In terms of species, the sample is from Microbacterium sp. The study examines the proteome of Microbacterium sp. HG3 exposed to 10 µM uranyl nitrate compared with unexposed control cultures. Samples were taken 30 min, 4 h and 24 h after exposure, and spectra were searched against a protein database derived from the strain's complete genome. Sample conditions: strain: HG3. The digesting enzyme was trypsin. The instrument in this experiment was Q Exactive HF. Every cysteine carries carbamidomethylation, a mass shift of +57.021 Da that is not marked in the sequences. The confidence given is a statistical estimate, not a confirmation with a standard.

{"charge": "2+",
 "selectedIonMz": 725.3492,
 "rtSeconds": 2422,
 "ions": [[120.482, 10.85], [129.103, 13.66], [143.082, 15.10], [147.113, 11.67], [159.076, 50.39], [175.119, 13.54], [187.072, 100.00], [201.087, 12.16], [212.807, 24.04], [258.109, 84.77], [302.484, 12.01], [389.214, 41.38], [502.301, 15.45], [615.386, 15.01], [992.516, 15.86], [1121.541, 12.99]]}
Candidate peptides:
- DAAAEM[+15.9949]TELLNQK (confidence 99%)
Elemental formula: C59H100N16O24S
Theoretical neutral mass: 1448.6817 Da
Precursor mass error: +1.5 ppm
Explained intensity: 87%
Backbone bonds with an ion: 8 of 12
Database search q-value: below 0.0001
Order not shown by the fragments: D1-A2, M6-E8, N11-Q12
Labelled peaks:
| m/z | ion |
|---|---|
| 129.10 | y_1-H2O |
| 143.08 | AA internal |
| 147.11 | y_1 |
| 159.08 | a_2 |
| 187.07 | b_2 |
| 201.09 | AE internal |
| 258.11 | b_3 |
| 389.21 | y_3 |
| 502.30 | y_4 |
| 615.39 | y_5 |
| 992.52 | y_8 |
| 1121.54 | y_9 |